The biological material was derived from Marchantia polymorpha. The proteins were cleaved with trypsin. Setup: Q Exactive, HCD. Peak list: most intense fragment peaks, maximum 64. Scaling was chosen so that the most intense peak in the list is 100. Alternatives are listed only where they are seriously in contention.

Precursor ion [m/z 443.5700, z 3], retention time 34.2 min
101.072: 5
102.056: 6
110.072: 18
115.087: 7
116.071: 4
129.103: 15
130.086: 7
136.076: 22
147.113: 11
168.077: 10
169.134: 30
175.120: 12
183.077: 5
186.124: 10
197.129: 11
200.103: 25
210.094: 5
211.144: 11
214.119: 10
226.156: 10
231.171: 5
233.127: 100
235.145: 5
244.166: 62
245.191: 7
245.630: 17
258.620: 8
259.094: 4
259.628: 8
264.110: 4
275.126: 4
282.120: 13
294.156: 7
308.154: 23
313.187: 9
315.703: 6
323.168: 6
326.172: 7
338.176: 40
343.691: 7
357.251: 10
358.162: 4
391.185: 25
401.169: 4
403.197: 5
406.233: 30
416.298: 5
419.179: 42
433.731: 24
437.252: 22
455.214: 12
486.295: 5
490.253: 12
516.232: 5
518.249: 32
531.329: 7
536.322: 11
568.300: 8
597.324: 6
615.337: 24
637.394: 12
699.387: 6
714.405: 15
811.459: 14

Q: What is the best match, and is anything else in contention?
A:
- GSHHVPVEELPK	99%

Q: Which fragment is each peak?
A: imm. E 102.056, imm. H 110.072, y_1-H2O 129.103, y_1-NH3 130.086, y_1 147.113, b_4²⁺ 210.094, y_2-H2O 226.156, y_2 244.166, b_5²⁺ 259.628, b_3-H2O 264.110, b_3 282.120, b_6²⁺ 308.154, int(PVE) 326.172, y_3 357.251, int(VEE) 358.162, a_4 391.185, b_4-H2O 401.169, y_7²⁺ 406.233, b_4 419.179, int(PVEE) 455.214, y_4 486.295, a_5 490.253, b_5 518.249, int(PVEEL) 568.300, y_5-H2O 597.324, y_5 615.337, y_6 714.405, y_7 811.459

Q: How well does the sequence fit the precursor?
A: Expected m/z 443.5701; deviation -0.2 ppm.

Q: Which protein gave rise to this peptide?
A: Rhodanese domain-containing protein (AXG93_2779s1080, A0A176W3E2), residues 377 to 388 (shared; other genes: 1).